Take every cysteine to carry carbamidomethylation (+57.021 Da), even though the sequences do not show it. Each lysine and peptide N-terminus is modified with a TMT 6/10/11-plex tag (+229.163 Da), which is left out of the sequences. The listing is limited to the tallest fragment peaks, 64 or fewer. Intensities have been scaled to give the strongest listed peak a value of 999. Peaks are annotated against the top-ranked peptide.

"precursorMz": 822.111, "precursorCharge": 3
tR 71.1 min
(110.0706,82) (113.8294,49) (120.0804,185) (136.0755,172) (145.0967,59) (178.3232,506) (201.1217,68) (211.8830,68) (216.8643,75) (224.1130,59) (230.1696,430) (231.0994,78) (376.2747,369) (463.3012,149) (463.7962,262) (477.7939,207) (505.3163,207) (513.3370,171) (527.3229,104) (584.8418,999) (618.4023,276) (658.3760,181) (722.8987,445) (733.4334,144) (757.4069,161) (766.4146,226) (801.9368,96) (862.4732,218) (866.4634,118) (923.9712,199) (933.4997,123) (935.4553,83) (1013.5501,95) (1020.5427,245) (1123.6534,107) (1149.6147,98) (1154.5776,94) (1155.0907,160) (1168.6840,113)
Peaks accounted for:
y1 +K 376.2747
y2 +E 505.3163
y3 +L 618.4023
y4 +D 733.4334
y5 +E 862.4732
y6 +A 933.4997
y7 +S 1020.5427
b4++ 477.7939
b5++ +V 527.3229
b6 +D 1168.6840
b6++ 584.8418
b7++ +F 658.3760
b8++ +E 722.8987
b9++ +S 766.4146
b10++ +A 801.9368
b11++ +E 866.4634
b12++ +D 923.9712
b9-H2O++ 757.4069
immonium F 120.0804
immonium Y 136.0755
intact tag 230.1696
Candidates:
1) KFGYVDFESAEDLEK | 99%
Monoisotopic mass: 2463.3142 Da
Share of listed intensity explained: 70%
Backbone bonds with an ion: 11 of 14
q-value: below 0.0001
Precursor neutral mass: 2463.311 Da
Order taken from the database: K1-Y4

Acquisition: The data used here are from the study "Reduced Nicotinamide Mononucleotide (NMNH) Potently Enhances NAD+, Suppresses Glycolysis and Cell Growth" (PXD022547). Origin (species): Homo sapiens. Recorded for this sample: material: cultured cells. The proteins were cleaved with trypsin. Instrument: Orbitrap Fusion Lumos, HCD.